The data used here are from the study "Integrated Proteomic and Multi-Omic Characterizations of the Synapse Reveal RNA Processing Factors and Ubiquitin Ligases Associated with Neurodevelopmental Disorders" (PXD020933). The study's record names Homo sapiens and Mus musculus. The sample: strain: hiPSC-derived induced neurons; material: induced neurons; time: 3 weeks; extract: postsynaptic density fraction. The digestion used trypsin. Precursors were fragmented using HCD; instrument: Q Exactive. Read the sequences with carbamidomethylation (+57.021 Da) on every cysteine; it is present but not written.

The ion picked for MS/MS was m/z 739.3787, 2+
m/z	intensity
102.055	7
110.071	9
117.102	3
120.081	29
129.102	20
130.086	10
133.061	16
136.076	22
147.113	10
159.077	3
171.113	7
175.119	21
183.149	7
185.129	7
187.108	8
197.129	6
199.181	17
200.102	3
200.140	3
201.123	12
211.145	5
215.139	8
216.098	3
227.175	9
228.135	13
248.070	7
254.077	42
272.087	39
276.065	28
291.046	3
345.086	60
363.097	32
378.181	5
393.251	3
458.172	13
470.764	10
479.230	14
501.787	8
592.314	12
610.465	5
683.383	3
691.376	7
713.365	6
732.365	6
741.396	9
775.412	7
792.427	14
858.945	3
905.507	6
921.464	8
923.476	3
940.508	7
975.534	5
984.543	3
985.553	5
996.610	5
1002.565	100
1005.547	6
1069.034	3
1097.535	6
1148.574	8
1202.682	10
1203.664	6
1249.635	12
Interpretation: DCSLPLTVLTCAK - probable, 90%
Precursor error: +7.6 ppm; Matched intensity: 50%; Bonds covered: 10 of 12; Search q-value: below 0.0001; Source protein: Cytosolic carboxypeptidase 1 (AGTPBP1, Q9UPW5); Observed mass: 1476.743 Da
Annotation:
102.055	7	none
110.071	9	none
117.102	3	none
120.081	29	none
129.102	20	y1-H2O
130.086	10	y1-NH3
133.061	16	none
136.076	22	none
147.113	10	y1
159.077	3	none
171.113	7	none
175.119	21	none
183.149	7	internal-LP-CO
185.129	7	none
187.108	8	none
197.129	6	internal-LT-H2O
199.181	17	none
200.102	3	none
200.140	3	y2-H2O
201.123	12	y2-NH3
211.145	5	internal-LP
215.139	8	internal-LT
216.098	3	none
227.175	9	none
228.135	13	none
248.070	7	a2
254.077	42	none
272.087	39	none
276.065	28	b2
291.046	3	none
345.086	60	b3-H2O
363.097	32	b3
378.181	5	y3
393.251	3	none
458.172	13	b4-H2O
470.764	10	none
479.230	14	y4
501.787	8	y9++
592.314	12	y5
610.465	5	none
683.383	3	none
691.376	7	y6
713.365	6	none
732.365	6	none
741.396	9	none
775.412	7	none
792.427	14	y7
858.945	3	none
905.507	6	y8
921.464	8	none
923.476	3	none
940.508	7	none
975.534	5	none
984.543	3	none
985.553	5	none
996.610	5	none
1002.565	100	y9
1005.547	6	none
1069.034	3	none
1097.535	6	none
1148.574	8	none
1202.682	10	y11
1203.664	6	none
1249.635	12	none